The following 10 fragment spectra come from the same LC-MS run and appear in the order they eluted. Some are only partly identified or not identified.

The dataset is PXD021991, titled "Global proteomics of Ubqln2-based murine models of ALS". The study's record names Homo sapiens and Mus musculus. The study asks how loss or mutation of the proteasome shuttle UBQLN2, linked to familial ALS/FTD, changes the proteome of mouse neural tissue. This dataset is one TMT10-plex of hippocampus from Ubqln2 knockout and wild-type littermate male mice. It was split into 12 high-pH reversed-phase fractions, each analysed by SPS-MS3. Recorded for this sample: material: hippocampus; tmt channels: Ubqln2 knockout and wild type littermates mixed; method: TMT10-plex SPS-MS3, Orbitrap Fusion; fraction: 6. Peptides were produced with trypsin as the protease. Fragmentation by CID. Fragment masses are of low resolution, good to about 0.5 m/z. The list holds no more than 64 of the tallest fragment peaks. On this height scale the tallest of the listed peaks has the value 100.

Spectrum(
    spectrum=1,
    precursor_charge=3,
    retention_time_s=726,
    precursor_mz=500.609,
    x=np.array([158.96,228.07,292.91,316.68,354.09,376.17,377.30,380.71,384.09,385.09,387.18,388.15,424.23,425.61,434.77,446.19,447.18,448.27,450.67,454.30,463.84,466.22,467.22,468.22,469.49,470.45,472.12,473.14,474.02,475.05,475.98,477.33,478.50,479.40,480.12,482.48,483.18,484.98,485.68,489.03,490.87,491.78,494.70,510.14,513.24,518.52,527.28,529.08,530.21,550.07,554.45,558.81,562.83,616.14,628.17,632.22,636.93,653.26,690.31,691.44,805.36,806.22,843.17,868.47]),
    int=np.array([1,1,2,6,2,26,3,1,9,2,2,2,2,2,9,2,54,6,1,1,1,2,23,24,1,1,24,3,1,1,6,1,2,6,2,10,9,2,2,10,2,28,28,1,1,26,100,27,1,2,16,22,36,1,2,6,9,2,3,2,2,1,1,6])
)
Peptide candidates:
1. NLRPGDSQNAAK(tmt) [high, 99%]
Modifications: a TMT 6/10/11-plex tag on K12
Bonds covered: 7 of 11
From protein: Immunity-related GTPase family Q protein (Irgq, Q8VIM9)
Residues: 115-126
Fragment annotation: {"y4(2+)": 316.68, "y1": 376.17, "y1 isotope": 377.30, "b3": 384.09, "b3 isotope": 385.09, "y6(2+)": 424.23, "b8-H2O(2+)": 425.61, "b8(2+)": 434.77, "y2": 447.18, "y2 isotope": 448.27, "b9-NH3(2+) or b9-H2O(2+)": 483.18, "b9(2+)": 491.78, "precursor-H2O(3+)": 494.70, "b10(2+)": 527.28, "y9(2+)": 558.81, "b11(2+)": 562.83, "y4": 632.22, "y10(2+)": 636.93, "b6": 653.26, "b8": 868.47}

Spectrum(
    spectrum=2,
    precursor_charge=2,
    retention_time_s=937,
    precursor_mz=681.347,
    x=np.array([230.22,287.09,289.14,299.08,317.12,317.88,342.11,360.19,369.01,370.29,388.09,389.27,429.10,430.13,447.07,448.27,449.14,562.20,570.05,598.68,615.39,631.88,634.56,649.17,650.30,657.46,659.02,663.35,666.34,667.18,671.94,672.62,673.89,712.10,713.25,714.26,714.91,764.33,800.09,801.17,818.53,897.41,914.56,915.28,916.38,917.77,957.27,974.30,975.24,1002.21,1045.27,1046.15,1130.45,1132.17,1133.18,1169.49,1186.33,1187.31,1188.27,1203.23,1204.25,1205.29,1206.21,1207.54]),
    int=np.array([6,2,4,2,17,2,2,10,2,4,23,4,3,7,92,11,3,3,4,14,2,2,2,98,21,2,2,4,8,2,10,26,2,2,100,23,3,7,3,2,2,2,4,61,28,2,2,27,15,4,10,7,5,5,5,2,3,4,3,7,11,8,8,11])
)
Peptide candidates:
1. (tmt)-SAPIN(deam)SDSQGR [high, 99%]
Modifications: a TMT 6/10/11-plex tag on the N-terminus and deamidation on N5
Bonds covered: 9 of 10
Fragment annotation: {"a1": 289.14, "b1": 317.12, "a2 or y3": 360.19, "b2": 388.09, "b2 isotope": 389.27, "y4-H2O": 429.10, "y4": 447.07, "y4 isotope": 448.27, "y5": 562.20, "y6": 649.17, "y6 isotope": 650.30, "b5": 713.25, "b5 isotope": 714.26, "y7": 764.33, "b7-H2O": 897.41, "b7": 915.28, "b7 isotope": 916.38, "y9": 974.30, "y9 isotope": 975.24, "b8": 1002.21, "y10": 1045.27, "y10 isotope": 1046.15, "b9": 1130.45, "b10": 1187.31, "b10 isotope": 1188.27}

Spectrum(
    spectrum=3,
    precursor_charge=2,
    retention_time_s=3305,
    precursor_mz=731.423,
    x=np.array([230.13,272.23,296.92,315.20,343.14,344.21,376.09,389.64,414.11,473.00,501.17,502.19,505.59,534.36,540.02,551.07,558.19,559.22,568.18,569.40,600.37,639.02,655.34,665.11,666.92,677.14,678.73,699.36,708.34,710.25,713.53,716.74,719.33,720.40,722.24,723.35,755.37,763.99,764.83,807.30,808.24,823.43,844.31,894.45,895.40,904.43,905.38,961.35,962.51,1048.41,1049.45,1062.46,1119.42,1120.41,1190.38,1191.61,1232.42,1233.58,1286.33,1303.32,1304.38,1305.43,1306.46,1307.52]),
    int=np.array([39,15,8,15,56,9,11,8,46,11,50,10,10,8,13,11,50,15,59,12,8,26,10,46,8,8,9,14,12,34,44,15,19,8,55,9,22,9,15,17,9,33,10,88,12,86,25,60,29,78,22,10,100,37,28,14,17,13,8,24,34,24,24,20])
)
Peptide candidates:
1. (tmt)-LASGPPAAPAQPR [high, 99%]
Modifications: a TMT 6/10/11-plex tag on the N-terminus
Bonds covered: 9 of 12
From protein: Rho guanine nucleotide exchange factor 17 (Arhgef17, Q80U35)
Residues: 61-73
Fragment annotation: {"a1": 315.20, "b1": 343.14, "b2": 414.11, "b3": 501.17, "b3 isotope": 502.19, "b4": 558.19, "b4 isotope": 559.22, "y5": 568.18, "b5": 655.34, "y7": 710.25, "precursor-H2O(2+)": 722.24, "y8": 807.30, "y8 isotope": 808.24, "b7": 823.43, "b8": 894.45, "b8 isotope": 895.40, "y9": 904.43, "y9 isotope": 905.38, "y10": 961.35, "y10 isotope": 962.51, "y11": 1048.41, "y11 isotope": 1049.45, "b10": 1062.46, "y12": 1119.42, "y12 isotope": 1120.41}

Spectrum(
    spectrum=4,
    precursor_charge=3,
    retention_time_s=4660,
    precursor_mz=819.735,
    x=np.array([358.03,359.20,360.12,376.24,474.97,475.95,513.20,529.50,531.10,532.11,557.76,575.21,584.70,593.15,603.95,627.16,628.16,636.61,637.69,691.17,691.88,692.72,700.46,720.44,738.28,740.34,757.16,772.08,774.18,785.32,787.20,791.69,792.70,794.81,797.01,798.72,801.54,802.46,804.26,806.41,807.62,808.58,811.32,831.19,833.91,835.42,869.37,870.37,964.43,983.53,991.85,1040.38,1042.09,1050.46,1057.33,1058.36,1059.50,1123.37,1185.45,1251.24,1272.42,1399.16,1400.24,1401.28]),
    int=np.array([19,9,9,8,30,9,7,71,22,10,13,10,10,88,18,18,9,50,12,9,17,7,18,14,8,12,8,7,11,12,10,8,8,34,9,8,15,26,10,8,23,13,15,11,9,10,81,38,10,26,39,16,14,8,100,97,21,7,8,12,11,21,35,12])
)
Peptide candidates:
1. (tmt)-QPPTSEPM(ox)ASQPEGSLVDGQR via the M+1 peak [very low, 30%]
2. (tmt)-QPPTSEPM(ox)ASQ(deam)PEGSLVDGQR [very low, 20%]
3. (tmt)-Q(deam)PPTSEPM(ox)ASQPEGSLVDGQR [very low, 5%]
Fragment annotation for the leading candidate: {"b1": 358.03, "y4": 474.97, "y4 isotope": 475.95, "y10(2+)": 529.50, "y11(2+)": 593.15, "b10-H2O(2+)": 627.16, "y12(2+) or b10(2+)": 636.61, "b11-H2O(2+)": 691.17, "b11(2+)": 700.46, "b5": 740.34, "y7-NH3": 757.16, "y7": 774.18, "y15(2+)": 794.81, "b13-H2O(2+)": 804.26, "y8": 831.19, "b6": 869.37, "b6 isotope": 870.37, "b17(2+)": 991.85, "y10": 1057.33, "y11": 1185.45, "y12": 1272.42}

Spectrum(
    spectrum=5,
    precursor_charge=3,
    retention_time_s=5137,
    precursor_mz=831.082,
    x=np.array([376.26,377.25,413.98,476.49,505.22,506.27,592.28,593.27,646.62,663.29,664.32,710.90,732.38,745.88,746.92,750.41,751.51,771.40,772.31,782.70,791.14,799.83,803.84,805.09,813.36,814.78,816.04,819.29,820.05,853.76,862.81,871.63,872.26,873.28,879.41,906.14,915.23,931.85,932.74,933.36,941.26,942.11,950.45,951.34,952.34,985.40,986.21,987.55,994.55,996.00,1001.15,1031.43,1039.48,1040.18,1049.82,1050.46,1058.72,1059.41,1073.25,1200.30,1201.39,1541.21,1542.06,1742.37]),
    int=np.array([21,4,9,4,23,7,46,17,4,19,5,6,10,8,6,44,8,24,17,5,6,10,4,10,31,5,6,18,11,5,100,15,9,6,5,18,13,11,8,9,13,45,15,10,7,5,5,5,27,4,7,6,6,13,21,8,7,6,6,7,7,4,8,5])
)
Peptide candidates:
1. NWISENQEAQNQVTVSASEK(tmt) [high, 99%]
Modifications: a TMT 6/10/11-plex tag on K20
Bonds covered: 11 of 19
From protein: PEX5-related protein (Pex5l, Q8C437)
Residues: 235-254
Fragment annotation: {"y1": 376.26, "y1 isotope": 377.25, "y2": 505.22, "y2 isotope": 506.27, "y3": 592.28, "y3 isotope": 593.27, "y4": 663.29, "y4 isotope": 664.32, "y5-H2O": 732.38, "y12(2+)": 745.88, "y5": 750.41, "y5 isotope": 751.51, "b13(2+)": 771.40, "b14-H2O(2+)": 813.36, "b15-H2O(2+)": 862.81, "b15(2+)": 871.63, "b7": 872.26, "b7 isotope": 873.28, "b16-H2O(2+)": 906.14, "b16(2+)": 915.23, "y15(2+)": 931.85, "y7-NH3": 933.36, "y7": 950.45, "y7 isotope": 951.34, "y16(2+)": 996.00, "y17(2+)": 1039.48, "b19(2+)": 1058.72}

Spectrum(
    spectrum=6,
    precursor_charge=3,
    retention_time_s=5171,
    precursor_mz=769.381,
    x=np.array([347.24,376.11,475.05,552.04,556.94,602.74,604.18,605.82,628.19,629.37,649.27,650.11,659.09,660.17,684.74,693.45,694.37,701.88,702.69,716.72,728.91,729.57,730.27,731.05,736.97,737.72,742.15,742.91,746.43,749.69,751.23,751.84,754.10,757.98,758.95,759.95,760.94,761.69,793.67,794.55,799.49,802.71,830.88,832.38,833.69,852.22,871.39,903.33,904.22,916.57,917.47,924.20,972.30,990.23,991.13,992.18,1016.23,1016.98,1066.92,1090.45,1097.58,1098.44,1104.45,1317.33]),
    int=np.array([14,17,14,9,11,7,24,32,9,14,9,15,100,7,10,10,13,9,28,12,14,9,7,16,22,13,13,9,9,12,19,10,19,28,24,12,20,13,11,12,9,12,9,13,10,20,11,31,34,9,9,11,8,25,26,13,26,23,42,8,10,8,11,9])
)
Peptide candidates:
1. (tmt)-Q(deam)QAAMGSQGNLSAEVEQATR [medium, 80%]
2. (tmt)-QQ(deam)AAMGSQGNLSAEVEQATR [very low, 10%]
Same sequence; the site is what is uncertain.
Fragment annotation for the leading candidate: {"y3": 347.24, "y4": 475.05, "y10(2+)": 552.04, "b10(2+)": 602.74, "y5": 604.18, "b11(2+)": 659.09, "y13(2+)": 701.88, "b13-H2O(2+)": 728.91, "y7": 832.38, "y8": 903.33, "b7": 904.22, "b16(2+)": 916.57, "y9": 990.23, "b18(2+)": 1016.23, "b19(2+)": 1066.92}

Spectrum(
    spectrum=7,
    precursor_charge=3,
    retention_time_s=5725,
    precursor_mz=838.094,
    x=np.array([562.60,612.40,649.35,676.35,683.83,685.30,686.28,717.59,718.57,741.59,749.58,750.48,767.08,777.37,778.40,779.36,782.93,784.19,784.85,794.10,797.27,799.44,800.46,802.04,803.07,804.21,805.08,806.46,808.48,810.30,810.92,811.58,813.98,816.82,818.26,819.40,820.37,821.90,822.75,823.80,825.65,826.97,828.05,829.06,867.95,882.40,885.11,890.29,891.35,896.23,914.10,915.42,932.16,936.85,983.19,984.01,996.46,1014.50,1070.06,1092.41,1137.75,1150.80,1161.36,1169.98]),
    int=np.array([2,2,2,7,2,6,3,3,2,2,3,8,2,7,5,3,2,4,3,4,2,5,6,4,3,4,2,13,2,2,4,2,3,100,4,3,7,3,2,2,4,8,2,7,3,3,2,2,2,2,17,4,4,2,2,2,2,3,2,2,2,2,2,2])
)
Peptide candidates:
1. (tmt)-VLAGDVETHAEM(ox)VHGAFQAQR via the M+1 peak [medium, 80%]
2. (tmt)-VLAGDVETHAEM(ox)VHGAFQ(deam)AQR [very low, 5%]
Either deamidation, or the instrument picked a heavier isotope.
From protein: Adenylyl cyclase-associated protein 2 (Cap2, Q9CYT6)
Residues: 66-86
Fragment annotation for the leading candidate: {"b5": 685.30, "b5 isotope": 686.28, "y7": 777.37, "y7 isotope": 778.40, "b6": 784.19, "y16(2+) or y8": 914.10, "b8": 1014.50}

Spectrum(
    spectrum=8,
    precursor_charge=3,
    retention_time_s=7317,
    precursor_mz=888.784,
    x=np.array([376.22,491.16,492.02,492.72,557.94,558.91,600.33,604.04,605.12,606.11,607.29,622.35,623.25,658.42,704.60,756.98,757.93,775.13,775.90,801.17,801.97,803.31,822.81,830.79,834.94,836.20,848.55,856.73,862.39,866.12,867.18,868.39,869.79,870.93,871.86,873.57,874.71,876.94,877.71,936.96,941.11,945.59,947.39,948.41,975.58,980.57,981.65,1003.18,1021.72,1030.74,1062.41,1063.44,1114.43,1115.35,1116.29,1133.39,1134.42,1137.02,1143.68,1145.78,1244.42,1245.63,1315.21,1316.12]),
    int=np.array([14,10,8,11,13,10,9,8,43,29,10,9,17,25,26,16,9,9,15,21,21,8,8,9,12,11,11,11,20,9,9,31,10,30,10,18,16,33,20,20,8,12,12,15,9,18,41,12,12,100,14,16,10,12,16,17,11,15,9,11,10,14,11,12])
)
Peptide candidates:
1. (tmt)-EQNSLSLLEASEADGDAVNDK(tmt) via the M+1 peak [low, 45%]
2. (tmt)-EQN(deam)SLSLLEASEADGDAVNDK(tmt) [very low, 20%]
3. (tmt)-EQ(deam)NSLSLLEASEADGDAVNDK(tmt) [very low, 5%]
Fragment annotation for the leading candidate: {"y1": 376.22, "y2": 491.16, "y3": 605.12, "y5 or y13(2+)": 775.13, "b5 or b13(2+)": 801.17, "y7": 947.39, "b17(2+)": 980.57, "y8": 1062.41, "b8": 1114.43, "y9": 1133.39, "y9 isotope": 1134.42}

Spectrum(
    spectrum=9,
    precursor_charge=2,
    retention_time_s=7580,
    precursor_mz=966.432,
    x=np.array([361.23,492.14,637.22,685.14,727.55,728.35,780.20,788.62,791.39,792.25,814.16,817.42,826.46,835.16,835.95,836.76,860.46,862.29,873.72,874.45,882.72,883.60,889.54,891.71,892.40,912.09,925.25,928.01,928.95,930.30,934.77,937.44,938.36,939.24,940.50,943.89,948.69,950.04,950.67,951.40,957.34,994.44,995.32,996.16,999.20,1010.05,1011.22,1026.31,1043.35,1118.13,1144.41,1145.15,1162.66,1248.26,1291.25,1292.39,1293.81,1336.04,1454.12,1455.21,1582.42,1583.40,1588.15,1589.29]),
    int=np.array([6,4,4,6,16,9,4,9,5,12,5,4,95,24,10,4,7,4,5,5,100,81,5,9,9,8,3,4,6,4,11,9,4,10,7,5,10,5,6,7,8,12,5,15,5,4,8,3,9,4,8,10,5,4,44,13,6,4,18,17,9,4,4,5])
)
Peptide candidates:
1. (tmt)-NPDEEDNTFYQSLM [medium, 80%]
Fragment annotation: {"b4": 685.14, "b5": 814.16, "b6-NH3": 912.09, "precursor-H2O(2+)": 957.34, "b7-NH3": 1026.31, "b7": 1043.35, "b8": 1144.41, "b9": 1291.25, "b9 isotope": 1292.39, "b11": 1582.42, "b11 isotope": 1583.40}

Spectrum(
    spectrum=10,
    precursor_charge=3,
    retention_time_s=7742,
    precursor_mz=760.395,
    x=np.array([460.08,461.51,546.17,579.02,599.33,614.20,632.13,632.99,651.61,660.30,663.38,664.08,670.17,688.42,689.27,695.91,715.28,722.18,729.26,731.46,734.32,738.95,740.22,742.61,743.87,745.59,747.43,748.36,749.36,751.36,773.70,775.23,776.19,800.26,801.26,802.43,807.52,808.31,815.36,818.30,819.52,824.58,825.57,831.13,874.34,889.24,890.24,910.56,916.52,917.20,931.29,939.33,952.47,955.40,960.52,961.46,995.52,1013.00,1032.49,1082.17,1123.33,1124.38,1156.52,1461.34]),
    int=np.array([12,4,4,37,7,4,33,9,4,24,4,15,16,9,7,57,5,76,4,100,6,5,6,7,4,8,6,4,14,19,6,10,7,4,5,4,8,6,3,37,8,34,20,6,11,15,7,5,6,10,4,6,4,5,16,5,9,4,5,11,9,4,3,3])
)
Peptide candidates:
1. (tmt)-GAQIASTGQLYAAWN(deam)GGLDR [fairly high, 85%]
Modifications: a TMT 6/10/11-plex tag on the N-terminus and deamidation on N15
Bonds covered: 9 of 19
From protein: Brevican core protein (Bcan, Q61361)
Residues: 280-299
Fragment annotation: {"y4": 460.08, "b10(2+)": 579.02, "b4": 599.33, "y6-H2O": 614.20, "y6": 632.13, "y6 isotope": 632.99, "b11(2+)": 660.30, "b5": 670.17, "b12(2+)": 695.91, "b13-H2O(2+)": 722.18, "a6": 729.26, "b13(2+)": 731.46, "b6-NH3": 740.22, "y7-H2O": 800.26, "y7-NH3": 801.26, "b14-H2O(2+)": 815.36, "y7": 818.30, "b14(2+)": 824.58, "y8": 889.24, "y8 isotope": 890.24, "b16(2+)": 910.56, "b18(2+)": 995.52, "y10": 1123.33, "y10 isotope": 1124.38, "b10": 1156.52}